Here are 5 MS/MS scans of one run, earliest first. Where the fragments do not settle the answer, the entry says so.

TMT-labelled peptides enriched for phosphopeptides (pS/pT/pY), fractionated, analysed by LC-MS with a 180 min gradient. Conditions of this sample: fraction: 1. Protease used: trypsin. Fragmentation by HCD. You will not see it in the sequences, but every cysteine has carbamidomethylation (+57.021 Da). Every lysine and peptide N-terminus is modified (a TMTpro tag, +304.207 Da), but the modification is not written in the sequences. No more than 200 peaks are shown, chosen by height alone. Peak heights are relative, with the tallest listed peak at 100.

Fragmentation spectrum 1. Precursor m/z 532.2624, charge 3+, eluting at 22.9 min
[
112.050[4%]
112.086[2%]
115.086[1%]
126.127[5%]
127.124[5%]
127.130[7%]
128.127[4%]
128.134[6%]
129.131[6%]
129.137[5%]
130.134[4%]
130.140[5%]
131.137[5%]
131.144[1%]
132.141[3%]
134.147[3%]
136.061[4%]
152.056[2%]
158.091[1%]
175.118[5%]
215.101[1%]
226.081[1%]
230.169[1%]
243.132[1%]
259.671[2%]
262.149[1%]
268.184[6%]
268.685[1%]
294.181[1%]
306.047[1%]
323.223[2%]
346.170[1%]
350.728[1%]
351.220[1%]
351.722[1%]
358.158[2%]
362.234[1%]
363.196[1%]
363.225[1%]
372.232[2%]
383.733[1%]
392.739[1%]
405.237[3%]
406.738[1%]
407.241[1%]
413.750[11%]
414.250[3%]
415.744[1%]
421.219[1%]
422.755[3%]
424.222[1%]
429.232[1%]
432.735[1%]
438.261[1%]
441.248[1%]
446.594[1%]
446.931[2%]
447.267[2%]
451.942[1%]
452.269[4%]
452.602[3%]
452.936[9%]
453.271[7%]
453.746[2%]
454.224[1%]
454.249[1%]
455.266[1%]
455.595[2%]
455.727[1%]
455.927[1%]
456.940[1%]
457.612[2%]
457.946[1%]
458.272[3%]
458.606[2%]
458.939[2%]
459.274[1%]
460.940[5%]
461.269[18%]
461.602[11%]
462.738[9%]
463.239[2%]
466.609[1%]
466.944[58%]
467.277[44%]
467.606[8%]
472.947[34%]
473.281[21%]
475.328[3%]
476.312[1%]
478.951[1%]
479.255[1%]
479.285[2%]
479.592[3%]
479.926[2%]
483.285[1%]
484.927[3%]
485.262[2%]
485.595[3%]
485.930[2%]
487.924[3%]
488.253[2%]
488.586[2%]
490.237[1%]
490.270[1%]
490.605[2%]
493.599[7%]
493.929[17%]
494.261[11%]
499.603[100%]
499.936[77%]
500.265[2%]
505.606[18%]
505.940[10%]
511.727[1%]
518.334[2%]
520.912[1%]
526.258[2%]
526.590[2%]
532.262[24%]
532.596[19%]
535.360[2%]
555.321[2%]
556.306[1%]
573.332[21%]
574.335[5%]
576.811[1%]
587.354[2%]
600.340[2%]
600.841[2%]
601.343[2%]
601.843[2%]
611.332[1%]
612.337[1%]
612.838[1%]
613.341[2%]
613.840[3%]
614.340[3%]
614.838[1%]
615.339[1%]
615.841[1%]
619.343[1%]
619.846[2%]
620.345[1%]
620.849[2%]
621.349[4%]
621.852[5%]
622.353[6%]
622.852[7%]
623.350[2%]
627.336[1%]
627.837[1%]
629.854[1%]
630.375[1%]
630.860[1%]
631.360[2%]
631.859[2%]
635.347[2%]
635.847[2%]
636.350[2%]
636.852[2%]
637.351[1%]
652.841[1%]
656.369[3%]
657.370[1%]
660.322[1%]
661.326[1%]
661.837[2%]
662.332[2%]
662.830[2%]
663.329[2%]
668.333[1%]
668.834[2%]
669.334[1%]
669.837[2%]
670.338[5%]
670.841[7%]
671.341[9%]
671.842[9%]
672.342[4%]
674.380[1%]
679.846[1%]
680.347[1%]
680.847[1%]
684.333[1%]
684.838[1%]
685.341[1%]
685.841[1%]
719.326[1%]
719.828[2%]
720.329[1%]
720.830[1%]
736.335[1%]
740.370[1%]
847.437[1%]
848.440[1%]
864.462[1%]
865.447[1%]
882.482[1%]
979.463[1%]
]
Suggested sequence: GRS(+79.97)RT(+79.97)PLTSR
Confidence in the match: very likely, 90%
Monoisotopic mass: 1593.7714 Da; Precursor error: -3.8 ppm; Intensity explained: 40%
Peak identities: 112.086: imm. R-NH3, 126.127: reporter, 127.124: reporter, 127.130: reporter, 128.127: reporter, 128.134: reporter, 129.131: reporter, 129.137: reporter, 130.134: reporter, 130.140: reporter, 131.137: reporter, 131.144: reporter, 132.141: reporter, 134.147: reporter, 158.091: y1-NH3, 175.118: y1, 259.671: b2^2+, 262.149: y2, 294.181: b3-H3PO4^2+, 346.170: y3-NH3, 362.234: b1, 363.196: y3, 372.232: b4-H3PO4^2+, 406.738: y7-H3PO4^2+, 407.241: y7-H3PO4^2+ isotope, 421.219: b4^2+, 455.727: y7^2+, 458.272: y4-H2O, 459.274: y4-H2O isotope, 462.738: b5-H3PO4^2+, 463.239: b5-H3PO4^2+ isotope, 490.237: y8-H3PO4^2+, 499.603: precursor-H3PO4^3+, 499.936: precursor-H3PO4^3+ isotope, 511.727: b5^2+, 518.334: b2, 526.258: precursor-H2O^3+, 526.590: precursor-H2O^3+ isotope, 532.262: precursor^3+, 532.596: precursor^3+ isotope, 555.321: y5-H2O, 556.306: y5-NH3, 573.332: y5, 574.335: y5 isotope, 587.354: b3-H3PO4, 656.369: y6-H3PO4, 657.370: y6-H3PO4 isotope, 736.335: y6-H2O, 979.463: y8-H3PO4

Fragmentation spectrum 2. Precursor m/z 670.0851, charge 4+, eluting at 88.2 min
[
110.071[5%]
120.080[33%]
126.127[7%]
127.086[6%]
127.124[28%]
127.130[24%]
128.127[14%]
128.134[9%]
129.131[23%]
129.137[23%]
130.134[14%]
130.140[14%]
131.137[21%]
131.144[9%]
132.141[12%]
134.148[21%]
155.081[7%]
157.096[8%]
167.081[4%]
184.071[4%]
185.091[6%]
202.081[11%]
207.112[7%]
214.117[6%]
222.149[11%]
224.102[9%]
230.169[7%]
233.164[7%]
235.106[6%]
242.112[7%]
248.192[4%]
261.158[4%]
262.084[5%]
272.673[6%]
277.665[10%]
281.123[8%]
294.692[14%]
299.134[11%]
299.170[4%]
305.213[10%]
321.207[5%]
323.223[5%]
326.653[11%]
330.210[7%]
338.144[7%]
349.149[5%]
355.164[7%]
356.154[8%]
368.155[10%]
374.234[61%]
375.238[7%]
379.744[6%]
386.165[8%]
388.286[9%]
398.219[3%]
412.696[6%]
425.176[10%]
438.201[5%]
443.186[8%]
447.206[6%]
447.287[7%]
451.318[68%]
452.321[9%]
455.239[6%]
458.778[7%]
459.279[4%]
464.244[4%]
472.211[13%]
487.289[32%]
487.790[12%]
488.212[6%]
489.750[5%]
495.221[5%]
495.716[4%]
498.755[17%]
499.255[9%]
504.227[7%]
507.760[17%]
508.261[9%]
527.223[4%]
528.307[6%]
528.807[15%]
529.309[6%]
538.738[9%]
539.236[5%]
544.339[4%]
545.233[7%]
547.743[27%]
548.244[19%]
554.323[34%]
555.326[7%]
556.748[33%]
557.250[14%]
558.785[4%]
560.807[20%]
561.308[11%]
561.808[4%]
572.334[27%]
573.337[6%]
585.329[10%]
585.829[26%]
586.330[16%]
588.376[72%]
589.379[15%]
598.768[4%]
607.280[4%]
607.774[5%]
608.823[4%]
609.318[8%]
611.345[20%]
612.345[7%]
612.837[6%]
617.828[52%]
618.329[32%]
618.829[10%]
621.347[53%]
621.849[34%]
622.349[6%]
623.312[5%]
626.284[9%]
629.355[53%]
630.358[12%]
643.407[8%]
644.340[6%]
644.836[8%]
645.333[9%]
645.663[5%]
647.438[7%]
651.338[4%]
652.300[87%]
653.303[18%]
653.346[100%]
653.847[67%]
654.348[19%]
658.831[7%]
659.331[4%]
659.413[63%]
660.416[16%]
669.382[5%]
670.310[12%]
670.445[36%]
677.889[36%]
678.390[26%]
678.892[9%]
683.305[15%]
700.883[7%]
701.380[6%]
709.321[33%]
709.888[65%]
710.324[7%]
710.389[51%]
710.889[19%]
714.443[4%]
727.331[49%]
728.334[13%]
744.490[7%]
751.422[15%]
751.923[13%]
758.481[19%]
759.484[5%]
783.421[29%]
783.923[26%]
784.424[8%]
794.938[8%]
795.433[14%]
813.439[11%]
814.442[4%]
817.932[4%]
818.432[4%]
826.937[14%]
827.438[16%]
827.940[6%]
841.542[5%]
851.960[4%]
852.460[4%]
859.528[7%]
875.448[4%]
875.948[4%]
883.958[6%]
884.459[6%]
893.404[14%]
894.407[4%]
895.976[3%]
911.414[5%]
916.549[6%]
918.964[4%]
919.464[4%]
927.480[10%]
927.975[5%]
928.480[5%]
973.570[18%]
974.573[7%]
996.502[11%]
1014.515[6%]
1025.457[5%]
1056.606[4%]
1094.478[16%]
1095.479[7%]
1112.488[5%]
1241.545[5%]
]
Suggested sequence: S(+79.97)PTGPSNSFLANM(+15.99)GGTVAHK
Confidence in the match: near certain, 99%
Monoisotopic mass: 2676.3228 Da; Precursor error: -4.3 ppm; Intensity explained: 76%
Peak identities: 110.071: imm. H, 120.080: imm. F, 126.127: reporter, 127.086: internal GP-CO, 127.124: reporter, 127.130: reporter, 128.127: reporter, 128.134: reporter, 129.131: reporter, 129.137: reporter, 130.134: reporter, 130.140: reporter, 131.137: reporter, 131.144: reporter, 132.141: reporter, 134.148: reporter, 155.081: internal GP, 157.096: internal PS-CO, 167.081: internal PS-H2O, 184.071: internal SN-H2O, 185.091: internal PS, 202.081: internal SN, 207.112: internal SF-CO, 224.102: internal GPS-H2O, 233.164: internal FL-CO, 235.106: internal SF, 242.112: internal GPS, 261.158: internal FL, 262.084: internal NM(+15.99), 281.123: internal PSN-H2O, 294.692: y2^2+, 299.134: internal PSN, 299.170: internal LAN, 305.213: whole tag, 330.210: y3^2+, 349.149: internal NSF, 356.154: internal GPSN, 379.744: y4^2+, 386.165: internal PSNS, 451.318: y1, 452.321: y1 isotope, 458.778: y6^2+, 459.279: y6^2+ isotope, 472.211: b1, 487.289: y7^2+, 487.790: y7^2+ isotope, 528.807: y8-CH4SO^2+, 529.309: y8-CH4SO^2+ isotope, 560.807: y8^2+, 561.308: y8^2+ isotope, 561.808: y8^2+ 2nd isotope, 572.334: b3-H3PO4, 573.337: b3-H3PO4 isotope, 585.829: y9-CH4SO^2+, 586.330: y9-CH4SO^2+ isotope, 588.376: y2, 589.379: y2 isotope, 608.823: y9-H2O^2+, 609.318: y9-NH3^2+, 617.828: y9^2+, 618.329: y9^2+ isotope, 618.829: y9^2+ 2nd isotope, 621.347: y10-CH4SO^2+, 621.849: y10-CH4SO^2+ isotope, 622.349: y10-CH4SO^2+ 2nd isotope, 629.355: b4-H3PO4, 630.358: b4-H3PO4 isotope, 644.340: y10-H2O^2+, 644.836: y10-NH3^2+, 645.333: y10-NH3^2+ isotope, 652.300: b3-H2O, 653.303: b3-H2O isotope, 653.346: y10^2+, 653.847: y10^2+ isotope, 654.348: y10^2+ 2nd isotope, 659.413: y3, 660.416: y3 isotope, 677.889: y11-CH4SO^2+, 678.390: y11-CH4SO^2+ isotope, 678.892: y11-CH4SO^2+ 2nd isotope, 700.883: y11-H2O^2+, 701.380: y11-H2O^2+ isotope, 709.321: b4-H2O, 709.888: y11^2+, 710.324: b4-H2O isotope, 710.389: y11^2+ isotope, 710.889: y11^2+ 2nd isotope, 727.331: b4, 728.334: b4 isotope, 751.422: y12-CH4SO^2+, 751.923: y12-CH4SO^2+ isotope, 758.481: y4, 759.484: y4 isotope, 783.421: y12^2+, 783.923: y12^2+ isotope, 784.424: y12^2+ 2nd isotope, 794.938: y13-CH4SO^2+, 795.433: y13-CH4SO^2+ isotope, 813.439: b6-H3PO4, 814.442: b6-H3PO4 isotope, 817.932: y13-H2O^2+, 818.432: y13-H2O^2+ isotope, 826.937: y13^2+, 827.438: y13^2+ isotope, 827.940: y13^2+ 2nd isotope, 851.960: y14-CH4SO^2+, 852.460: y14-CH4SO^2+ isotope, 859.528: y5, 875.448: y14-NH3^2+, 875.948: y14-NH3^2+ isotope, 883.958: y14^2+, 884.459: y14^2+ isotope, 893.404: b6-H2O, 894.407: b6-H2O isotope, 911.414: b6, 916.549: y6, 918.964: y15-NH3^2+, 919.464: y15-NH3^2+ isotope, 927.480: y15^2+, 927.975: y15^2+ isotope, 928.480: y15^2+ 2nd isotope, 973.570: y7, 974.573: y7 isotope, 1014.515: b8-H3PO4, 1025.457: b7, 1056.606: y8-CH4SO, 1094.478: b8-H2O, 1095.479: b8-H2O isotope, 1112.488: b8, 1241.545: b9-H2O

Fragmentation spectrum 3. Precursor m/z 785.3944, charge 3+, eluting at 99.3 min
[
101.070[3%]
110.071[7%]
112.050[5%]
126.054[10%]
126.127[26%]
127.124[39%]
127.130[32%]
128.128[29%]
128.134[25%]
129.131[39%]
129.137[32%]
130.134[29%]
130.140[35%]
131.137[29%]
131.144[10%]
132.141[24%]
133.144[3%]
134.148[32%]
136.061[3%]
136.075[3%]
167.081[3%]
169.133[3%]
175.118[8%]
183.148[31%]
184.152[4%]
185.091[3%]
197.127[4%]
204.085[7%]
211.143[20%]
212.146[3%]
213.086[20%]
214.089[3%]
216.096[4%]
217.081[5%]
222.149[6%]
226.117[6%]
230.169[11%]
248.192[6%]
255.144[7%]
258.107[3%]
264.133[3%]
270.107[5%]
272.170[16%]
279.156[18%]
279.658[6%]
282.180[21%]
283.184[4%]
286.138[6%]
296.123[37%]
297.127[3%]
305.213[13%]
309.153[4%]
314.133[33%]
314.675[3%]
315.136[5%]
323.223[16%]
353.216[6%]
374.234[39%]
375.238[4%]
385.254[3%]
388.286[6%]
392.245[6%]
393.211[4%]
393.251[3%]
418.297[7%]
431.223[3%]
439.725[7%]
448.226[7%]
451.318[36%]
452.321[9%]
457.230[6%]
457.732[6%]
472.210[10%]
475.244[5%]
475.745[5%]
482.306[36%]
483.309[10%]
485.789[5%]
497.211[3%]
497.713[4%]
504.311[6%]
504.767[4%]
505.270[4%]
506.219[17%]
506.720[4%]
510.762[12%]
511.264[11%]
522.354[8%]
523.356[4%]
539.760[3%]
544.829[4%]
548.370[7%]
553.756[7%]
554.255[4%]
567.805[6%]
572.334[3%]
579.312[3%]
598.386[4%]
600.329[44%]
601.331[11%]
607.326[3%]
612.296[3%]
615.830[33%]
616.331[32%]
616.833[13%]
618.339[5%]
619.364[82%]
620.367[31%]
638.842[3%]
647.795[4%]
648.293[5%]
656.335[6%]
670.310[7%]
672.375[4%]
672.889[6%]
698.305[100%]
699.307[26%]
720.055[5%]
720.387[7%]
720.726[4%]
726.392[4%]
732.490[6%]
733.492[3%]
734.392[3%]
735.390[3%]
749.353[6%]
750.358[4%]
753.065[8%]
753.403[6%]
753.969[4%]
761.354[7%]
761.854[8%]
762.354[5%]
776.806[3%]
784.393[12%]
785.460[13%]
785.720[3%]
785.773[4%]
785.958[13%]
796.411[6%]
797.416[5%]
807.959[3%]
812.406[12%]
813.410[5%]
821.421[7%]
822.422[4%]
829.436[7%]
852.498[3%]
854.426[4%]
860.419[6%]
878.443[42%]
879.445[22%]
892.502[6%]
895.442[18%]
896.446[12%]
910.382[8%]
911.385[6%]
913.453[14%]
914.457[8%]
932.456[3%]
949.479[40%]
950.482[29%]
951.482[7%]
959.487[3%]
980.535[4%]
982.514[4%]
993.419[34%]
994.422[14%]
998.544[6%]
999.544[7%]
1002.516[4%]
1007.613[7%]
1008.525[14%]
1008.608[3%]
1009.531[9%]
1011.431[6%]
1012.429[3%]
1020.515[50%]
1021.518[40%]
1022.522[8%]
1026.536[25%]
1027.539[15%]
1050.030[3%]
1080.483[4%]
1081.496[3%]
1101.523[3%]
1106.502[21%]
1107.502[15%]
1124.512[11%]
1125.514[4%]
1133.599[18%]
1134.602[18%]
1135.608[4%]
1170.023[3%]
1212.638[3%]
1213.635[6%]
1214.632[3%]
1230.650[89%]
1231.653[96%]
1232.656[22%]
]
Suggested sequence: S(+79.97)PEPDTLPLAAGSDHPLPR
Confidence in the match: near certain, 98%
Monoisotopic mass: 2353.1640 Da; Precursor error: -1.1 ppm; Intensity explained: 73%
Peak identities: 110.071: imm. H, 126.127: reporter, 127.124: reporter, 127.130: reporter, 128.128: reporter, 128.134: reporter, 129.131: reporter, 129.137: reporter, 130.134: reporter, 130.140: reporter, 131.137: reporter, 131.144: reporter, 132.141: reporter, 133.144: reporter, 134.148: reporter, 175.118: y1, 183.148: internal LP-CO, 184.152: internal LP-CO isotope, 185.091: internal PD-CO, 211.143: internal LP, 212.146: internal LP isotope, 213.086: internal PD, 214.089: internal PD isotope, 216.096: internal AGS, 217.081: internal DT, 255.144: y2-NH3, 272.170: y2, 282.180: internal PLA, 283.184: internal PLA isotope, 296.123: internal PDT-H2O, 297.127: internal PDT-H2O isotope, 305.213: whole tag, 314.133: internal PDT, 315.136: internal PDT isotope, 353.216: internal PLAA, 385.254: y3, 439.725: y8^2+, 472.210: b1, 475.244: y9^2+, 475.745: y9^2+ isotope, 482.306: y4, 483.309: y4 isotope, 510.762: y10^2+, 511.264: y10^2+ isotope, 600.329: b3-H3PO4, 601.331: b3-H3PO4 isotope, 615.830: y12^2+, 616.331: y12^2+ isotope, 616.833: y12^2+ 2nd isotope, 619.364: y5, 620.367: y5 isotope, 670.310: a3, 672.375: y13^2+, 698.305: b3, 699.307: b3 isotope, 734.392: y6, 735.390: y6 isotope, 812.406: b5-H3PO4, 813.410: b5-H3PO4 isotope, 821.421: y7, 822.422: y7 isotope, 878.443: y8, 879.445: y8 isotope, 910.382: b5, 911.385: b5 isotope, 913.453: b6-H3PO4, 914.457: b6-H3PO4 isotope, 932.456: y9-NH3, 949.479: y9, 950.482: y9 isotope, 951.482: y9 2nd isotope, 993.419: b6-H2O, 994.422: b6-H2O isotope, 1011.431: b6, 1012.429: b6 isotope, 1020.515: y10, 1021.518: y10 isotope, 1022.522: y10 2nd isotope, 1026.536: b7-H3PO4, 1027.539: b7-H3PO4 isotope, 1106.502: b7-H2O, 1107.502: b7-H2O isotope, 1124.512: b7, 1125.514: b7 isotope, 1133.599: y11, 1134.602: y11 isotope, 1135.608: y11 2nd isotope, 1212.638: y12-H2O, 1213.635: y12-NH3, 1214.632: y12-NH3 isotope, 1230.650: y12, 1231.653: y12 isotope, 1232.656: y12 2nd isotope

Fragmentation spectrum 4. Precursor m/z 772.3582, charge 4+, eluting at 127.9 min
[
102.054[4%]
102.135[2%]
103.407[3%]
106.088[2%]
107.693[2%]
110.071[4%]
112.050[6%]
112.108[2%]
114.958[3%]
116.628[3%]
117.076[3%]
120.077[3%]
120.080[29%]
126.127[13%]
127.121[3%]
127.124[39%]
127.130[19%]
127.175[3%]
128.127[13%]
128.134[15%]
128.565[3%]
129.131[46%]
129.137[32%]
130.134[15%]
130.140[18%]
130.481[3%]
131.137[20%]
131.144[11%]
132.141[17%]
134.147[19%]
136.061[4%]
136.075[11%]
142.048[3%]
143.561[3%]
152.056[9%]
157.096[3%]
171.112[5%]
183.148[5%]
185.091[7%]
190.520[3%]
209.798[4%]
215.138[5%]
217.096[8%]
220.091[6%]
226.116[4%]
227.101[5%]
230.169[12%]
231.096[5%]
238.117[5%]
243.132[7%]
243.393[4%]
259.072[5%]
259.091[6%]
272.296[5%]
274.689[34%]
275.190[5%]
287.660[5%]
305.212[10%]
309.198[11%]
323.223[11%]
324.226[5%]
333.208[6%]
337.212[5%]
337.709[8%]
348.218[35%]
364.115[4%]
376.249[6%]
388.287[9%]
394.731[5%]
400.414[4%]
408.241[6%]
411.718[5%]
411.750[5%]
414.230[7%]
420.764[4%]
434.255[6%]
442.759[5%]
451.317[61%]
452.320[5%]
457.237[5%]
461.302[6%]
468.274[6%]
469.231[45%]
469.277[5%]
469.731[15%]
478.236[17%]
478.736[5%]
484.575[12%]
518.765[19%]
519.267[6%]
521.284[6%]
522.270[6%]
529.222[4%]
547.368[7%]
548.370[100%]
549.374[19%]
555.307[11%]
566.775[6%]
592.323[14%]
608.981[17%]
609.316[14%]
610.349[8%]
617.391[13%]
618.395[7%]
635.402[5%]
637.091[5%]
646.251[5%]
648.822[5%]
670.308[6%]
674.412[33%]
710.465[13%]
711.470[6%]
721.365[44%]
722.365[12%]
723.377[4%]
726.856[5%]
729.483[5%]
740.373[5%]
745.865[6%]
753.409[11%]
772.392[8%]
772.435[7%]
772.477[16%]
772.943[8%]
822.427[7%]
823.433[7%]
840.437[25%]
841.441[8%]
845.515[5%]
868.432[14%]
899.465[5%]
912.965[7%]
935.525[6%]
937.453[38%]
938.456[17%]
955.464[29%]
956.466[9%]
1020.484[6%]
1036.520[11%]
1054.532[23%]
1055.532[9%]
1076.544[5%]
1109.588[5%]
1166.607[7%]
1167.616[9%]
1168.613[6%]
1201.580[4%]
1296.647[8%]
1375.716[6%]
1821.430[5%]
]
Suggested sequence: ESAEFSVLEYSEM(+15.99)GSSFNGS(+79.97)PK
Confidence in the match: near certain, 99%
Monoisotopic mass: 3085.4125 Da; Precursor error: -2.8 ppm; Intensity explained: 59%
Peak identities: 102.054: imm. E, 120.080: imm. F, 126.127: reporter, 127.121: reporter, 127.124: reporter, 127.130: reporter, 128.127: reporter, 128.134: reporter, 129.131: reporter, 129.137: reporter, 130.134: reporter, 130.140: reporter, 131.137: reporter, 131.144: reporter, 132.141: reporter, 134.147: reporter, 136.075: imm. Y, 215.138: internal LE-CO, 243.132: internal LE, 274.689: y2^2+, 275.190: y2^2+ isotope, 305.212: whole tag, 309.198: y3-H3PO4^2+, 337.709: y4-H3PO4^2+, 364.115: internal SEM(+15.99), 394.731: y5-H3PO4^2+, 434.255: b1, 451.317: y1, 452.320: y1 isotope, 521.284: b2, 548.370: y2, 549.374: y2 isotope, 592.323: b3, 617.391: y3-H3PO4, 618.395: y3-H3PO4 isotope, 674.412: y4-H3PO4, 721.365: b4, 722.365: b4 isotope, 840.437: a5, 841.441: a5 isotope, 868.432: b5, 935.525: y6-H3PO4, 937.453: b6-H2O, 938.456: b6-H2O isotope, 955.464: b6, 956.466: b6 isotope, 1036.520: b7-H2O, 1054.532: b7, 1055.532: b7 isotope, 1109.588: y8-H3PO4, 1166.607: y9-H3PO4, 1167.616: b8, 1168.613: b8 isotope, 1296.647: b9

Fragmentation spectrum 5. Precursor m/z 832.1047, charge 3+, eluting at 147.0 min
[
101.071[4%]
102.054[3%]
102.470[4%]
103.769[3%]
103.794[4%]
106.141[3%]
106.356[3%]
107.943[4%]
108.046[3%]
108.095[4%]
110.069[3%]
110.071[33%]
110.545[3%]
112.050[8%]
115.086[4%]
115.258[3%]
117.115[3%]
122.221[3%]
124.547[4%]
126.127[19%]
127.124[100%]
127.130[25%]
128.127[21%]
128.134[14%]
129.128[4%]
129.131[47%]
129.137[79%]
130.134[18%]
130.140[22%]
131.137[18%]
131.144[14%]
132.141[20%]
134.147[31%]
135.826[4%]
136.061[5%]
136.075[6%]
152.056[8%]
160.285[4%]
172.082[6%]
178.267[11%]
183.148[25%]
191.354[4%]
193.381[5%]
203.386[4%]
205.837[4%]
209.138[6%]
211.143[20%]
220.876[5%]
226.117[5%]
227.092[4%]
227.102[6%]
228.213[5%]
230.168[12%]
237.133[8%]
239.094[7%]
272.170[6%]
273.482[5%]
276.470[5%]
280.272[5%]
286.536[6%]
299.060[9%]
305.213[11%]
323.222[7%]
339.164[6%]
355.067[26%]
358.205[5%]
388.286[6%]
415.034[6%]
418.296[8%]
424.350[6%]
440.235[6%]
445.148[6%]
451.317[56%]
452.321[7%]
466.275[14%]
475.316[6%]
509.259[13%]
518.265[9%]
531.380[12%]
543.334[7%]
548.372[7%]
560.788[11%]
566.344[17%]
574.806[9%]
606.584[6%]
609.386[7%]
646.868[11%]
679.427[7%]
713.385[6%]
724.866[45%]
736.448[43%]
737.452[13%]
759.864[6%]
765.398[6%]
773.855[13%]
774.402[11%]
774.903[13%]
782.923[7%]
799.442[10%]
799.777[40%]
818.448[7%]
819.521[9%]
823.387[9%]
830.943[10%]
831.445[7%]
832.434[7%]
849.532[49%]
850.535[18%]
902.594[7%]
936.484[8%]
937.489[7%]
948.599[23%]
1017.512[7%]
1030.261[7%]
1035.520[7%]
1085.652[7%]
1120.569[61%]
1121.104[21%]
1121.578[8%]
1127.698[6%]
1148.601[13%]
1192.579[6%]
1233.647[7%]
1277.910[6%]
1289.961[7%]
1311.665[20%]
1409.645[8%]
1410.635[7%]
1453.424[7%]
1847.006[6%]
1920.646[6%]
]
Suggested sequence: S(+79.97)LSTSGESLYHVLGLDK
Confidence in the match: toss-up, 45%
Also possible: SLS(+79.97)TSGESLYHVLGLDK (long shot, 25%); SLST(+79.97)SGESLYHVLGLDK (long shot, 15%); SLSTS(+79.97)GESLYHVLGLDK (long shot, 10%)
Same sequence; the site is what is uncertain.
Peak identities for the leading candidate: 102.054: imm. E, 110.071: imm. H, 126.127: reporter, 127.124: reporter, 127.130: reporter, 128.127: reporter, 128.134: reporter, 129.128: reporter, 129.131: reporter, 129.137: reporter, 130.134: reporter, 130.140: reporter, 131.137: reporter, 131.144: reporter, 132.141: reporter, 134.147: reporter, 136.075: imm. Y, 305.213: whole tag, 451.317: y1, 452.321: y1 isotope, 543.334: y7^2+, 566.344: y2, 679.427: y3, 724.866: b11-H3PO4^2+, 736.448: y4, 737.452: y4 isotope, 773.855: b11^2+, 774.402: b12-H3PO4^2+, 774.903: b12-H3PO4^2+ isotope, 799.442: precursor-H3PO4^3+, 823.387: b12^2+, 849.532: y5, 850.535: y5 isotope, 948.599: y6, 1035.520: b8-H3PO4, 1085.652: y7, 1148.601: b9-H3PO4, 1311.665: b10-H3PO4, 1409.645: b10